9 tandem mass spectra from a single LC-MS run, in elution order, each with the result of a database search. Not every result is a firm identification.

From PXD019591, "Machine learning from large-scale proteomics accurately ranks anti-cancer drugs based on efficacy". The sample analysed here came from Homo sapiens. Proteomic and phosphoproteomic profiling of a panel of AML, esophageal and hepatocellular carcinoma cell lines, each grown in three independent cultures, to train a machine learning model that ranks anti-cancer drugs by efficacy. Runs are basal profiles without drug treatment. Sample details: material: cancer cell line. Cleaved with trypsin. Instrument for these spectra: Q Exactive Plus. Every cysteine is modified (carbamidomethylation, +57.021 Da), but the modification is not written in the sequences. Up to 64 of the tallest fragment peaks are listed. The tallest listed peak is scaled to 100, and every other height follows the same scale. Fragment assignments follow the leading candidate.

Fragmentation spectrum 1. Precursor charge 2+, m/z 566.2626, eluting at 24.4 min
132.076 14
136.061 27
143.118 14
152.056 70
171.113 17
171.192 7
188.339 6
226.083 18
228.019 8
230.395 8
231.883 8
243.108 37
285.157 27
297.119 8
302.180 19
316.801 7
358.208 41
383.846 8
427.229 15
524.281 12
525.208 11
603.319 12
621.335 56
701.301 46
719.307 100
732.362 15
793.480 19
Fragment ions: 358.208 [y4] | 525.208 [y5] | 719.307 [y7] | 171.113 [b2] | 285.157 [b3] | 427.229 [y5-H3PO4] | 524.281 [y6-H3PO4] | 621.335 [y7-H3PO4] | 701.301 [y7-H2O] | 143.118 [a2] | 243.108 [internal NQ]
Assignment: VANQPPS[+79.9663]PGGK (firm, 99%)
Theoretical neutral mass: 1130.5121 Da; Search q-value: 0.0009; Cleavage: one end was not made by the enzyme; Stretches of unproven order: V1-A2, P8-K11

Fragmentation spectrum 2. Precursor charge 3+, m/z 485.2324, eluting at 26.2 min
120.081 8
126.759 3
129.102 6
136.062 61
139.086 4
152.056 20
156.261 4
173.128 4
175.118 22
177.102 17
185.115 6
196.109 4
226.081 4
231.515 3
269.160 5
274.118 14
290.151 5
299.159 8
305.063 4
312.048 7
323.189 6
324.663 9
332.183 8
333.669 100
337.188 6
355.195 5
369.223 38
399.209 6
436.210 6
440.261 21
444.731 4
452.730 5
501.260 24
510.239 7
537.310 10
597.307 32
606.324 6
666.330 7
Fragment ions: 175.118 [y1] | 369.223 [y3] | 185.115 [y3^2+] | 440.261 [y4] | 537.310 [y5] | 269.160 [y5^2+] | 355.195 [b3] | 606.324 [b6] | 332.183 [y7-H3PO4^2+] | 452.730 [y10-H3PO4^2+] | 501.260 [y11-H3PO4^2+] | 337.188 [b3-H2O]
Assignment: KPEPPGSGS[+79.9663]PAPPR (good, 90%); else KPEPPGS[+79.9663]GSPAPPR (speculative, 10%)
Theoretical neutral mass: 1452.6762 Da; Cleavage: one end was not made by the enzyme; Stretches of unproven order: K1-E3, P4-G6, S7-S9

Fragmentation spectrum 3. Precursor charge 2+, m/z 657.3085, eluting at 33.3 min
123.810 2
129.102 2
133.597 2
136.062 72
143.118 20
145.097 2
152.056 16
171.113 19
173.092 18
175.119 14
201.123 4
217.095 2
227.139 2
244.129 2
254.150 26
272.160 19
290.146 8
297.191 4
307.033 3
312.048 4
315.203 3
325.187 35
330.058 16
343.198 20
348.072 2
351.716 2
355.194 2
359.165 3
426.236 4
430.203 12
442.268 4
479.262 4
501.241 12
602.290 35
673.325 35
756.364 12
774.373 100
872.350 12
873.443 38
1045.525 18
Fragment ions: 175.119 [y1] | 290.146 [y2] | 872.350 [y8] | 171.113 [b2] | 272.160 [b3] | 343.198 [b4] | 442.268 [b5] | 359.165 [y3-H3PO4] | 430.203 [y4-H3PO4] | 501.241 [y5-H3PO4] | 602.290 [y6-H3PO4] | 673.325 [y7-H3PO4] | 774.373 [y8-H3PO4] | 873.443 [y9-H3PO4] | 1045.525 [y11-H3PO4] | 254.150 [b3-H2O] | 325.187 [b4-H2O] | 143.118 [a2] | 315.203 [a4] | 145.097 [internal TA-CO] | 173.092 [internal TA] | 201.123 [internal VT] | 244.129 [internal ATA]
Assignment: AVTAVTATAAS[+79.9663]DR (firm, 99%)
Theoretical neutral mass: 1312.6024 Da; Cleavage: one end was not made by the enzyme; Stretches of unproven order: A1-V2, T6-S11

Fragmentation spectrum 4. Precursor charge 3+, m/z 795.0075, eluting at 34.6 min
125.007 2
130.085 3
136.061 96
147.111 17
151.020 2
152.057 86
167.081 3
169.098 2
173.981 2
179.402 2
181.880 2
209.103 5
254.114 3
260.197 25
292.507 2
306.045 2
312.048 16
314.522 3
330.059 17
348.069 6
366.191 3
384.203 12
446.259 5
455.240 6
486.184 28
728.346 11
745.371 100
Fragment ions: 147.111 [y1] | 260.197 [y2] | 446.259 [y4] | 745.371 [y7] | 384.203 [b3] | 455.240 [b4] | 728.346 [b7] | 130.085 [y1-NH3] | 366.191 [b3-H2O] | 486.184 [internal PSDAD]
Assignment: FVHAADSSQSES[+79.9663]PSQPSDADIK (tentative, 60%); else FVHAADSSQSESPS[+79.9663]QPSDADIK (speculative, 10%); else FVHAADSSQS[+79.9663]ESPSQPSDADIK (speculative, 5%); else FVHAADSS[+79.9663]QSESPSQPSDADIK (speculative, 5%); else none of these (speculative, 20%)

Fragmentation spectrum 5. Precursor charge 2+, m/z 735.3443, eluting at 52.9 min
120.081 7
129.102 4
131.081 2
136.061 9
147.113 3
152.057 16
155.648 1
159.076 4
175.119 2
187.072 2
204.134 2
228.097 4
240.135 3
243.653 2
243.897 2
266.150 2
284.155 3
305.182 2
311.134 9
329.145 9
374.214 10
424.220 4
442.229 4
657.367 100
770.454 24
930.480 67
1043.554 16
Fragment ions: 175.119 [y1] | 374.214 [y4] | 657.367 [y7] | 770.454 [y8] | 930.480 [y9] | 159.076 [b2] | 228.097 [b3-H3PO4] | 329.145 [b4-H3PO4] | 442.229 [b5-H3PO4] | 131.081 [a2]
Assignment: SAS[+79.9663]TLCLPSVGAAR (good, 85%); else SAST[+79.9663]LCLPSVGAAR (speculative, 10%); else S[+79.9663]ASTLCLPSVGAAR (speculative, 5%)
Theoretical neutral mass: 1468.6745 Da; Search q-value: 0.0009; Stretches of unproven order: S1-A2, S3-L5, P8-V10, G11-A13

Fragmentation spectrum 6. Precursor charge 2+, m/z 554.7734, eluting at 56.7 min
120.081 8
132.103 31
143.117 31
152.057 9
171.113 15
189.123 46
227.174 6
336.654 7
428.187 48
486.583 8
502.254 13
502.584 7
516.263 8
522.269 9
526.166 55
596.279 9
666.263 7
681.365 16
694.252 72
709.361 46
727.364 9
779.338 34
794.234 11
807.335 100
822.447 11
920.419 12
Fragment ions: 132.103 [y1] | 189.123 [y2] | 526.166 [b4] | 694.252 [b6] | 807.335 [b7] | 920.419 [b8] | 171.113 [y2-H2O] | 428.187 [b4-H3PO4] | 596.279 [b6-H3PO4] | 709.361 [b7-H3PO4] | 822.447 [b8-H3PO4] | 779.338 [a7] | 227.174 [internal LI]
Assignment: RSS[+79.9663]DPALIGL (tentative, 55%); else RS[+79.9663]SDPALIGL (tentative, 45%)

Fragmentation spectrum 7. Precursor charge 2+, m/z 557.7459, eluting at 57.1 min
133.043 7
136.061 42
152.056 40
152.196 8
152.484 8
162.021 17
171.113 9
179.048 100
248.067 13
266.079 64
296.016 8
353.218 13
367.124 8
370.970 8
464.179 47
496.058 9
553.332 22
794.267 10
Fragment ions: 179.048 [y1] | 266.079 [y2] | 367.124 [y3] | 464.179 [y4] | 171.113 [b2] | 248.067 [y2-H2O] | 353.218 [b4-H3PO4] | 553.332 [b6-H3PO4] | 133.043 [C(cam) immonium]
Assignment: VAS[+79.9663]ISLPTSC (fair, 70%); else VASIS[+79.9663]LPTSC (speculative, 25%)

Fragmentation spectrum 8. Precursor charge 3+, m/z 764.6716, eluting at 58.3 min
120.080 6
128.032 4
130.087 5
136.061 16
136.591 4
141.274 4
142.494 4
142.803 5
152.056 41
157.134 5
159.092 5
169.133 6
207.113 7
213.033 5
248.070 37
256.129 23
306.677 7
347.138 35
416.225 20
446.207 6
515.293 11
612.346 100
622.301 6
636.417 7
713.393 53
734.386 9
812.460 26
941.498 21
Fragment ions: 136.591 [y2^2+] | 416.225 [y4] | 515.293 [y5] | 612.346 [y6] | 306.677 [y6^2+] | 713.393 [y7] | 812.460 [y8] | 941.498 [y9] | 248.070 [b2] | 347.138 [b3] | 446.207 [b4] | 120.080 [F immonium]
Assignment: SCVVGFSSLS[+79.9663]SCEVTPVGSPR (speculative, 30%); else SCVVGFSS[+79.9663]LSSCEVTPVGSPR (speculative, 25%); else SCVVGFS[+79.9663]SLSSCEVTPVGSPR (speculative, 25%); else SCVVGFSSLSS[+79.9663]CEVTPVGSPR (speculative, 15%)

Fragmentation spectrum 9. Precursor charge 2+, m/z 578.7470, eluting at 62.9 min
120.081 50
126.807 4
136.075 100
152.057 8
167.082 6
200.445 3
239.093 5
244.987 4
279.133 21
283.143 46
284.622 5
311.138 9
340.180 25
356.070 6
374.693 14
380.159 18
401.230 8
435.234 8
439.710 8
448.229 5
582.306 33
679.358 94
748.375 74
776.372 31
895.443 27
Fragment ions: 279.133 [y2] | 435.234 [y3] | 582.306 [y4] | 679.358 [y5] | 340.180 [y5^2+] | 311.138 [b2] | 748.375 [y6-H3PO4] | 374.693 [y6-H3PO4^2+] | 895.443 [y7-H3PO4] | 448.229 [y7-H3PO4^2+] | 380.159 [b3-H3PO4] | 283.143 [a2] | 401.230 [internal PFR] | 120.081 [F immonium] | 136.075 [Y immonium]
Assignment: YFS[+79.9663]PFRPY (firm, 99%)
Theoretical neutral mass: 1155.4790 Da; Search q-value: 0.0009; Cleavage: one end was not made by the enzyme; Stretches of unproven order: Y1-F2, P7-Y8